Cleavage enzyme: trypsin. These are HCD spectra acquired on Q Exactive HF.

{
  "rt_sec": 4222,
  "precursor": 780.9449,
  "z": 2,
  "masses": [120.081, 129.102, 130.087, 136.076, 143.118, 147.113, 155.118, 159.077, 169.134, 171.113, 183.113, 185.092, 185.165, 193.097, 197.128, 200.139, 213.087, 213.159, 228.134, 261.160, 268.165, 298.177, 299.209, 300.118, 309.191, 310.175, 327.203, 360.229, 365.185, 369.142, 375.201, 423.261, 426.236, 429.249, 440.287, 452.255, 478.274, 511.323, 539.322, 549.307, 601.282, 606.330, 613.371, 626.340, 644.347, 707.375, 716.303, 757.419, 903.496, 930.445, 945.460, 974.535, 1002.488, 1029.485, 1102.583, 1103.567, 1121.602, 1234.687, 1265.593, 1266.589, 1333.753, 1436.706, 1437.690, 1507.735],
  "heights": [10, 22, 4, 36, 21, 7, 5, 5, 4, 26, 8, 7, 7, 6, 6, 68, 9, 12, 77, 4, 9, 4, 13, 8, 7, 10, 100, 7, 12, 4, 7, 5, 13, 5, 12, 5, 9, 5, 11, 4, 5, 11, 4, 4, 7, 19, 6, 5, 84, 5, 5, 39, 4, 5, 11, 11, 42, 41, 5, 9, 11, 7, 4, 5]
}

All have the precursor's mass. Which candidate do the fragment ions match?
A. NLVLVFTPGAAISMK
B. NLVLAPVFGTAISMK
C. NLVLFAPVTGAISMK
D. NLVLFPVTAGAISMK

Candidate C.

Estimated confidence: confident, 99%
Ions assigned: {"147.113": "y1+", "365.185": "y3+", "478.274": "y4+", "549.307": "y5+", "606.330": "y6+", "707.375": "y7+", "903.496": "y9+", "452.255": "y9++", "974.535": "y10+", "1121.602": "y11+", "1234.687": "y12+", "1333.753": "y13+", "228.134": "b2+", "327.203": "b3+", "440.287": "b4+", "129.102": "y1-H2O+", "130.087": "y1-NH3+", "309.191": "b3-H2O+", "310.175": "b3-NH3+", "423.261": "b4-NH3+", "200.139": "a2+", "299.209": "a3+", "159.077": "int. TG", "169.134": "int. PV-CO", "185.165": "int. LV-CO", "197.128": "int. PV", "213.159": "int. LV", "261.160": "int. LF", "268.165": "int. APV", "298.177": "int. PVT", "360.229": "int. VLF", "426.236": "int. PVTGA", "429.249": "int. LFAP", "539.322": "int. PVTGAI", "120.081": "Imm-F"}